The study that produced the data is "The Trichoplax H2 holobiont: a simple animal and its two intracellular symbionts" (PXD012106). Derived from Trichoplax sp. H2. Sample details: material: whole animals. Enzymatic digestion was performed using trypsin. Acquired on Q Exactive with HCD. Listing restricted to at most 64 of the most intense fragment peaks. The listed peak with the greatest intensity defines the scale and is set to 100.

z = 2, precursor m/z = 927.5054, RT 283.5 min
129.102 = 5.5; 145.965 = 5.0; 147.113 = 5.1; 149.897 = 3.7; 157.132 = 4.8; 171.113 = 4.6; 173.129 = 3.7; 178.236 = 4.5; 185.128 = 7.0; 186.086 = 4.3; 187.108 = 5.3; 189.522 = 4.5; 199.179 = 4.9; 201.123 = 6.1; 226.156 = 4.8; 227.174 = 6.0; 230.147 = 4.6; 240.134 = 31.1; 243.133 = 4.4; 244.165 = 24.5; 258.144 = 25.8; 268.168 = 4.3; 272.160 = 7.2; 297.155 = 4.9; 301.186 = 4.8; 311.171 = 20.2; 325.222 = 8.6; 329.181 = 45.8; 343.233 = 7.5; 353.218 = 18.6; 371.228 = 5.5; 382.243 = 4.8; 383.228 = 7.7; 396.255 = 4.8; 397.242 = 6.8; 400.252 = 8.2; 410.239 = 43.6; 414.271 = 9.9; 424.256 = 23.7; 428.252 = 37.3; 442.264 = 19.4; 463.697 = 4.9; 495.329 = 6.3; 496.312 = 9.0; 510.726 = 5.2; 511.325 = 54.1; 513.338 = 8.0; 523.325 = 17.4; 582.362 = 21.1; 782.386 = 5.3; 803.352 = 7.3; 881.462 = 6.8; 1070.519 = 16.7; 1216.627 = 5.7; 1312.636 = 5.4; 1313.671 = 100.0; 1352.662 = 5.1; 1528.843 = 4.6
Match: IGSIAVPDYIQDAPGLPK, 99%
Elemental formula: C85H136N20O26
Theoretical neutral mass: 1852.9935 Da
Mass error: +1.5 ppm
Bond coverage: 11 of 17
Source protein: Acetyl-coenzyme A synthetase (TRIADDRAFT_27464, B3S2N4)
Protein positions: 618-635
Neutral mass: 1852.996 Da
Residues the ladder does not order: I1-G2, D8-D12, G15-L16
Labelled peaks: 147.11 y1, 244.17 y2, 414.27 y4, 511.33 y5, 582.36 y6, 1216.63 y11, 1313.67 y12, 171.11 b2, 258.14 b3, 371.23 b4, 442.26 b5, 129.10 y1-H2O, 226.16 y2-H2O, 397.24 y4-NH3, 240.13 b3-H2O, 353.22 b4-H2O, 424.26 b5-H2O, 523.33 b6-H2O, 230.15 a3, 343.23 a4, 157.13 internal-IA-CO, 173.13 internal-SI-CO, 185.13 internal-IA, 201.12 internal-SI, 268.17 internal-AVP, 272.16 internal-SIA, 329.18 internal-GSIA